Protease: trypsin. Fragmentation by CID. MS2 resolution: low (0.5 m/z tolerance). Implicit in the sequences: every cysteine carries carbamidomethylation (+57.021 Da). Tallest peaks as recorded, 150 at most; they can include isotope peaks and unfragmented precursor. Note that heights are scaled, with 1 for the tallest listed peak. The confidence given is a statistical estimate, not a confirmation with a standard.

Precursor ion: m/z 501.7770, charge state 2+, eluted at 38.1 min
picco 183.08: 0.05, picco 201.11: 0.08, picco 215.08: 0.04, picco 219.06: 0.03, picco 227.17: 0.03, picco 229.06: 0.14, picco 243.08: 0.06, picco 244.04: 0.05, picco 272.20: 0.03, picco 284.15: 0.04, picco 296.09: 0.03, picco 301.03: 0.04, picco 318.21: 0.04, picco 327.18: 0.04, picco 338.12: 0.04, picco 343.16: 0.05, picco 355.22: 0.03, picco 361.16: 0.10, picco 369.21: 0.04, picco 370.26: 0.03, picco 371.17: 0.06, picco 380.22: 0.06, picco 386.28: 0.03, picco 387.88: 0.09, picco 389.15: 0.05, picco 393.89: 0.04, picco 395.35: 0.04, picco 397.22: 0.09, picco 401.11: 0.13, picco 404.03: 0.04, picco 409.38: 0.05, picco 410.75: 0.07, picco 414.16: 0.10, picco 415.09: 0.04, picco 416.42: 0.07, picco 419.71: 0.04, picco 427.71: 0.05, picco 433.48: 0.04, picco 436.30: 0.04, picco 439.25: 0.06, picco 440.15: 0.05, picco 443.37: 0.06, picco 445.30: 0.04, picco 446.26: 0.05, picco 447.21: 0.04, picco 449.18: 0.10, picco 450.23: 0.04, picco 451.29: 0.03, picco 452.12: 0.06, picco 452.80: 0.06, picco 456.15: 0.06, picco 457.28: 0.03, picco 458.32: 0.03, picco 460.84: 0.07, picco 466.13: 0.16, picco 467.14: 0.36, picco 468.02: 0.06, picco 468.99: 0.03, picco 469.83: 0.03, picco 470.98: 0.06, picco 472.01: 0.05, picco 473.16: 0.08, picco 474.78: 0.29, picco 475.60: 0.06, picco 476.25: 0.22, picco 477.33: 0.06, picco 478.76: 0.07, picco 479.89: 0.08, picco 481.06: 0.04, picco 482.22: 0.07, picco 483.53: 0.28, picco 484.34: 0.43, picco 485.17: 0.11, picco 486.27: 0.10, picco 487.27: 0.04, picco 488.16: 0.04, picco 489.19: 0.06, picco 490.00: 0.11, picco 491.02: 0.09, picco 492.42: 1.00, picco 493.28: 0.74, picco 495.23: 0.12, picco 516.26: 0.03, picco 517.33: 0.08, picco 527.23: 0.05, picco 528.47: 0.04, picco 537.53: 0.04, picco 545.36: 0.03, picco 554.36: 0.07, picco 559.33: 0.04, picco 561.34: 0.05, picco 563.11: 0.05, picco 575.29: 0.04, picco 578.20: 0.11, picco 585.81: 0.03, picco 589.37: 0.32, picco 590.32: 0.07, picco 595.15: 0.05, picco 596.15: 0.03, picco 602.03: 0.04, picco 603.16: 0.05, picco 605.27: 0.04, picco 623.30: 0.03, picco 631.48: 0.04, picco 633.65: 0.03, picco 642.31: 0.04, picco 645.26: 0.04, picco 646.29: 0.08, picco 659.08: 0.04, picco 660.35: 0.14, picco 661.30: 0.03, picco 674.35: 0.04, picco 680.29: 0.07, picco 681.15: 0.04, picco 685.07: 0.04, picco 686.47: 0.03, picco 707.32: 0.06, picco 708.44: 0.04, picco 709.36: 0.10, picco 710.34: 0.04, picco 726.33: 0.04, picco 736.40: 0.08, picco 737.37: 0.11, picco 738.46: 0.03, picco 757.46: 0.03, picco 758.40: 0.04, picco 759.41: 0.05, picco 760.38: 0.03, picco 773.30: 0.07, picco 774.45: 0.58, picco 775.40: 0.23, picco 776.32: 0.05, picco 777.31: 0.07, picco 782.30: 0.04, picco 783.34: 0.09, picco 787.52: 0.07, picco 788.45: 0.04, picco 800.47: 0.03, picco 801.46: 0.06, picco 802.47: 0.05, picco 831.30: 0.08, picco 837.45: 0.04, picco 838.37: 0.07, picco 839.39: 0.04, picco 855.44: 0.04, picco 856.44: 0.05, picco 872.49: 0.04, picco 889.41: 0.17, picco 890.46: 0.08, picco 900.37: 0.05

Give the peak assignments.
361.16,y3+ +TIK
476.25,y4+ +D
589.37,y5+ +L
660.35,y6+ +A
774.45,y7+ +N
387.88,y7++
889.41,y8+ +D
229.06,b2+ +ID
414.16,b4+ +NA
527.23,b5+ +L
856.44,b8+ +DTI
397.22,b4-NH3+
726.33,b7-NH3+
838.37,b8-H2O+
201.11,a2+
492.42,p-H2O++
415.09,b4+ isotope
477.33,y4+ isotope
590.32,y5+ isotope
661.30,y6+ isotope
775.40,y7+ isotope
890.46,y8+ isotope

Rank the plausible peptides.
IDNALDTIK - confident, 99%

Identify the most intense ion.
That peak, m/z 492.42, is p-H2O++: the whole peptide after loss of water.

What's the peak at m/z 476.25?
The peak at m/z 476.25 is assigned to y4+, which represents the last 4 residues (DTIK), charge 1+.